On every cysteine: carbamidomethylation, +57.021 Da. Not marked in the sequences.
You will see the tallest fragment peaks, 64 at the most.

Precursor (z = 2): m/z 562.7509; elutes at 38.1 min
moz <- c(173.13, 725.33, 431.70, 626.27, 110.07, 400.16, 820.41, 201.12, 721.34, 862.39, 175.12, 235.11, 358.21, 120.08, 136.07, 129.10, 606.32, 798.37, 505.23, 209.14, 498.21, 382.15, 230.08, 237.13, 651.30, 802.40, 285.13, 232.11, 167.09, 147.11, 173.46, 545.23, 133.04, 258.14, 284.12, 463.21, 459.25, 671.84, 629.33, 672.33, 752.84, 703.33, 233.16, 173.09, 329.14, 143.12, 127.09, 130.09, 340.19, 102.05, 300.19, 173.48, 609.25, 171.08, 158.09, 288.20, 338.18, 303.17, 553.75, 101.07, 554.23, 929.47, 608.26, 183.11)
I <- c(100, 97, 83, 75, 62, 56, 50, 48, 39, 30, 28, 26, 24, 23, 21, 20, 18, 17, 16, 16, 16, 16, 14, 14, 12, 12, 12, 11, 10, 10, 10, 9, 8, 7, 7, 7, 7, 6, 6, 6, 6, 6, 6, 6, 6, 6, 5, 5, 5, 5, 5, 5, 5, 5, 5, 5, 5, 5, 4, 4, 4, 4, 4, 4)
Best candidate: DFHVQCYR
How sure: 0.99
Mods: only the fixed ones; Formula: C49H69N15O14S; Calculated mass: 1123.4869 Da; Precursor mass error: +0.3 ppm; Explained intensity: 54%; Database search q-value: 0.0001; Measured neutral mass: 1123.487 Da
Peak labels: {"725.33": "y5", "431.70": "y6(2+)", "626.27": "y4", "110.07": "immonium H", "400.16": "b3", "862.39": "y6", "175.12": "y1", "235.11": "a2", "120.08": "immonium F", "136.07": "immonium Y", "505.23": "y7(2+)", "209.14": "internal-HV-CO", "498.21": "y3", "382.15": "b3-H2O", "237.13": "internal-HV", "285.13": "internal-FH", "133.04": "immonium C(cam)", "609.25": "y4-NH3", "158.09": "y1-NH3", "338.18": "y2", "553.75": "precursor-H2O(2+)", "101.07": "immonium Q", "554.23": "precursor-NH3(2+)", "608.26": "y4-H2O"}

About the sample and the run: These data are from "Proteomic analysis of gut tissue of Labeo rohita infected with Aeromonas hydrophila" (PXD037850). Species of origin: Labeo rohita. Protein cleavage by trypsin. These are HCD spectra acquired on Orbitrap Fusion.